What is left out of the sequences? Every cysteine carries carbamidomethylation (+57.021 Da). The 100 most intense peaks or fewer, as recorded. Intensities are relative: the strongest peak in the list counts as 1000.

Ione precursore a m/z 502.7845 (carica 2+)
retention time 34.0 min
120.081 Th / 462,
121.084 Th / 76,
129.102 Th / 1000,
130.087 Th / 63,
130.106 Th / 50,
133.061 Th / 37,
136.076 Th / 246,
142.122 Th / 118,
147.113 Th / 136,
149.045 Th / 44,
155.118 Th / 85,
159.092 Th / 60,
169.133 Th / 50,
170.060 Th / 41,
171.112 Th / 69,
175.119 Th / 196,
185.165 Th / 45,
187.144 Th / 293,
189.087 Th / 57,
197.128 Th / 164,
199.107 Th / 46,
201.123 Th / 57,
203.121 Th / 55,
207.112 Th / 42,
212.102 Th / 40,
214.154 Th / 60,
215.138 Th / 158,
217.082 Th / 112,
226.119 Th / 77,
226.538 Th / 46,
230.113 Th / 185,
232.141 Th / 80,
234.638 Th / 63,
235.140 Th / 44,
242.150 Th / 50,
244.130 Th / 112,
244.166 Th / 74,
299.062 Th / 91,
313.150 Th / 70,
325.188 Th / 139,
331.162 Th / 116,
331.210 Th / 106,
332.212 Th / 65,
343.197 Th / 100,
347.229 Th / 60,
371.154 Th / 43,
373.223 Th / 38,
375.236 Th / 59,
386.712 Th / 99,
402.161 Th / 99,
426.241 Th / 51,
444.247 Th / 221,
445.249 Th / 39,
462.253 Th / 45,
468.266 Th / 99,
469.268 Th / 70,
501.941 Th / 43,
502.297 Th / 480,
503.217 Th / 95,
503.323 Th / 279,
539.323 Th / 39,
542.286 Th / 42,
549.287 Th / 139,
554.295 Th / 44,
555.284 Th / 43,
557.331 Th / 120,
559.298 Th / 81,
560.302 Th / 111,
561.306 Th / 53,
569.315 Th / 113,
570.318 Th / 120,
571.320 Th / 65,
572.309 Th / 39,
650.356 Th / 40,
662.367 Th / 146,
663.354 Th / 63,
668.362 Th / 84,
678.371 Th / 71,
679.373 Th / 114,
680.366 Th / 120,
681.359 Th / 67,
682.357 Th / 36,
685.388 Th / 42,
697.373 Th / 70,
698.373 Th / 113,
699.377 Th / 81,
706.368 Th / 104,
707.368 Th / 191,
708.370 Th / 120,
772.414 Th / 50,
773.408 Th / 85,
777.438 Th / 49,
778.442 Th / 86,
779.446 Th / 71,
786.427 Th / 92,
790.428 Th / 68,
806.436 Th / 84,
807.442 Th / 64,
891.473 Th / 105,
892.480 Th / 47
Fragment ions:
347.229,y3 +KIS
462.253,y4 +D
549.287,y5 +S
662.367,y6 +L
790.428,y7 +Q
891.473,y8 +T
215.138,b2 +IT
343.197,b3 +Q
786.427,b7
201.123,y2-H2O
444.247,y4-H2O
772.414,y7-H2O
773.408,y7-NH3
386.712,y7-H2O++
197.128,b2-H2O
325.188,b3-H2O
187.144,a2
313.150,int. SDK-H2O
331.162,int. SDK
445.249,y4-H2O M+1
892.480,y8 M+1
Proposed peptide: ITQLSDKIS, 0.99
Mods: none
Precursor mass error: -0.5 ppm
Intensity explained: 22%
Cleavages seen: 7 of 8
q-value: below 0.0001
Protein's organism: Fervidobacterium pennivorans
Observed mass: 1003.554 Da
Peptide ends: one end was not made by the enzyme

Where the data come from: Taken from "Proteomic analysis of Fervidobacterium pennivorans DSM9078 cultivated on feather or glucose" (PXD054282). Sample species: Fervidobacterium pennivorans DSM 9078. Conditions of this sample: strain: DSM 9078; genome: CP003260. Protease: trypsin. MS used: Orbitrap Exploris 480.